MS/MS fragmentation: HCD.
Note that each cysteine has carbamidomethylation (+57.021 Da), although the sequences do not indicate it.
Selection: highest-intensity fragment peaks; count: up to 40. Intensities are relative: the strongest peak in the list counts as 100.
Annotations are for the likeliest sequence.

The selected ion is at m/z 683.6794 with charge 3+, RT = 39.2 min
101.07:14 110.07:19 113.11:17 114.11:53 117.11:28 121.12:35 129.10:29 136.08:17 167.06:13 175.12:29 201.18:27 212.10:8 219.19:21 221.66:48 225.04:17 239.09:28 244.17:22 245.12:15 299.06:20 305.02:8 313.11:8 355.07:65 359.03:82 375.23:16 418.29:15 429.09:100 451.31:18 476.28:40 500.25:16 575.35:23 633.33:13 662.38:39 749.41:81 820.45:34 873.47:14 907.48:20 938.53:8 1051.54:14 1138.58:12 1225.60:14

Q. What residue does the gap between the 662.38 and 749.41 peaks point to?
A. Subtraction gives 87.03, which matches the residue mass of serine (S) (87.03).

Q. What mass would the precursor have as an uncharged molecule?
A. The calculation (m/z − 1.00728) × 3 returns 2048.016 Da.

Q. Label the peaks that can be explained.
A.
  101.07 immonium Q
  175.12 y1
  212.10 GGP internal
  375.23 y3
  476.28 y4
  500.25 b6
  575.35 y5
  662.38 y6
  749.41 y7
  820.45 y8
  907.48 y9
  1051.54 y11
  1138.58 y12
  1225.60 y13

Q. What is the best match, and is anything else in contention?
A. GSGAQVGGPISSGSSASSVTVTR
Match confidence: confident, 99%

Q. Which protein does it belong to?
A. Prelamin-A/C (LMNA, P02545), residues 602 to 624.